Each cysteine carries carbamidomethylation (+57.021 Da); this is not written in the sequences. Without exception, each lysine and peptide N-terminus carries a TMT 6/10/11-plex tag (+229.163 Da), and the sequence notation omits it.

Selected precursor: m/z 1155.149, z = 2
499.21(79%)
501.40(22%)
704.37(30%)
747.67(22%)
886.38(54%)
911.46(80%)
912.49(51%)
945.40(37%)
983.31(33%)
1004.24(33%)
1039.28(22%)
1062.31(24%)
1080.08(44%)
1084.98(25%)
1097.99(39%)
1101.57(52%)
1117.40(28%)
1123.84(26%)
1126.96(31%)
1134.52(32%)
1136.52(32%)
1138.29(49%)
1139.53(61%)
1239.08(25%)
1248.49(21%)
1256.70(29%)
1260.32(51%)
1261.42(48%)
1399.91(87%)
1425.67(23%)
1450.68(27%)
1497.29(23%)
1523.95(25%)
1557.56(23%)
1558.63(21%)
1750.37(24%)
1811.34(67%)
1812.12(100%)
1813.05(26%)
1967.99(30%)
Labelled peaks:
499.21  b3
886.38  y8
911.46  b7
912.49  b7 isotope
1256.70  y12
Call: LGVPEADAALAADVLISADLR
Certainty: low
Runners-up: none close
Measured neutral mass: 2308.283 Da

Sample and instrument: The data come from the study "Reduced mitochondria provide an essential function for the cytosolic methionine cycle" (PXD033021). The sample comes from Paratrimastix pyriformis. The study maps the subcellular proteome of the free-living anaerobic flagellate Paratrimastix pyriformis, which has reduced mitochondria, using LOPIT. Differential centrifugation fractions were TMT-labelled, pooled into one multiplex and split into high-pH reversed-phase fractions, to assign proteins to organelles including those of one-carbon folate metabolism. Digest: trypsin. Spectra were acquired by CID fragmentation; the instrument was Orbitrap Fusion. The fragment scans are low resolution (about ±0.5 m/z).